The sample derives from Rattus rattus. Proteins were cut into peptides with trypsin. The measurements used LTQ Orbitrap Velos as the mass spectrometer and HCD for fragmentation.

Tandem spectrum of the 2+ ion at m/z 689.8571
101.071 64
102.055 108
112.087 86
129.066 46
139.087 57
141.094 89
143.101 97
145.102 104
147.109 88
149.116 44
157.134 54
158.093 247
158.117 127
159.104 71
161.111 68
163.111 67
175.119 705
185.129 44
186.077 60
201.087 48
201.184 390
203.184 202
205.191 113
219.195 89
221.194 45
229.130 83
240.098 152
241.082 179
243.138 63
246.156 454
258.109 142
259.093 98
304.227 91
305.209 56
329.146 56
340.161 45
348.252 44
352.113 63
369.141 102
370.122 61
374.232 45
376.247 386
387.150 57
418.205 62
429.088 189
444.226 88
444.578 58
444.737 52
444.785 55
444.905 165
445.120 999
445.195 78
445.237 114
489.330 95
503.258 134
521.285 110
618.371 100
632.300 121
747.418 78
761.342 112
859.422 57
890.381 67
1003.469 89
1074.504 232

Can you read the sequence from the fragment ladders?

For the precursor at m/z 689.8571 in charge state 2+, the neutral mass is 1377.700 Da.

y ladder, read from the C-terminal end, beginning with water plus a proton (19.018):
y1 175.119: +156.101 = R
y2 246.156: +71.037 = A
y4 503.258: +257.102 = a mass that would fit A + W, or C(+57.02) + P, or E + Q
y5 632.300: +129.042 = E
y6 761.342: +129.042 = E
y7 890.381: +129.039 = E
y8 1003.469: +113.088 = L/I
Subtracting the last y ion from MH+: 375.24 = A with the terminal +304.21

b fragments, read from the N-terminus, starting with one proton (1.007):
b1 376.247: +375.240 = A with the terminal +304.21
b2 489.330: +113.083 = L/I
b3 618.371: +129.041 = E
b4 747.418: +129.047 = E

Partial sequence: (+304.21)-ALEEE[gap 257.102]AR. L is written for L/I.

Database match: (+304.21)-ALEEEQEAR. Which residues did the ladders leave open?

QE weighs 257.101, for the gap of 257.102.
Peptide mass: 1377.704 Da (calculated).

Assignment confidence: 99%
Peak identities:
m/z 175.119: y1
m/z 246.156: y2
m/z 503.258: y4
m/z 632.300: y5
m/z 761.342: y6
m/z 890.381: y7
m/z 1003.469: y8
m/z 376.247: b1
m/z 489.330: b2
m/z 618.371: b3
m/z 747.418: b4
m/z 158.093: y1-NH3
m/z 229.130: y2-NH3
m/z 348.252: a1
m/z 329.146: int. QEA
m/z 369.141: int. EEQ-H2O
m/z 387.150: int. EEQ
m/z 101.071: Imm-Q
m/z 102.055: Imm-E
m/z 112.087: Imm-R-NH3
m/z 305.209: tag ion